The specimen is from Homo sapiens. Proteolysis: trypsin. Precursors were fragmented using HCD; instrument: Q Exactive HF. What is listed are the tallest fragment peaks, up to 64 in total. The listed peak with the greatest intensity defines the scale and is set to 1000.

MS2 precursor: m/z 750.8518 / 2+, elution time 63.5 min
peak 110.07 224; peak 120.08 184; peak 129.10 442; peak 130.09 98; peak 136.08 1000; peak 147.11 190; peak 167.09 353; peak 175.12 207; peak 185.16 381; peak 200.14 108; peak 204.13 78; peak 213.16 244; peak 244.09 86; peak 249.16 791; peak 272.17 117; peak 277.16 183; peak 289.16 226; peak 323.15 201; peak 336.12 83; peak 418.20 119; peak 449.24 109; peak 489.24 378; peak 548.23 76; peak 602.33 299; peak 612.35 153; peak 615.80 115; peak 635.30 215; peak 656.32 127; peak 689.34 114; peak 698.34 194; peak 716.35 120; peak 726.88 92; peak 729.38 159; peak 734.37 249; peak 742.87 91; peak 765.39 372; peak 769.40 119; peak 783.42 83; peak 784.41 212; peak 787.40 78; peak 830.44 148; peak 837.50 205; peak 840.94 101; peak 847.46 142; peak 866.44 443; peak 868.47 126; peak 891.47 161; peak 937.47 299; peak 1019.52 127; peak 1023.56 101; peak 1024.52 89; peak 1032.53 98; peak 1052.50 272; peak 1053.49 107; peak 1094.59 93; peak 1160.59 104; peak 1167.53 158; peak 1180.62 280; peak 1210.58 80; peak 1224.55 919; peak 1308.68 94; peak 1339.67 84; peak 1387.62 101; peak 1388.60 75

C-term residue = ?
Arginine, written R.

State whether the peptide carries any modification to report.
No.

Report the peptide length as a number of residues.
14 residues long.

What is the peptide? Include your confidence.
LYGDDATYLAEGGR (prob. 0.99)

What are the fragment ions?
136.08 -> Imm-Y, 175.12 -> y(1), 244.09 -> int EGG, 249.16 -> a(2), 277.16 -> b(2), 289.16 -> y(3), 336.12 -> int YGD, 418.20 -> y(4), 449.24 -> int ATYL, 489.24 -> y(5), 602.33 -> y(6), 765.39 -> y(7), 866.44 -> y(8), 937.47 -> y(9), 1052.50 -> y(10), 1167.53 -> y(11), 1224.55 -> y(12), 1387.62 -> y(13)

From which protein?
Rho guanine nucleotide exchange factor TIAM1 (TIAM1, Q13009), residues 134 to 147.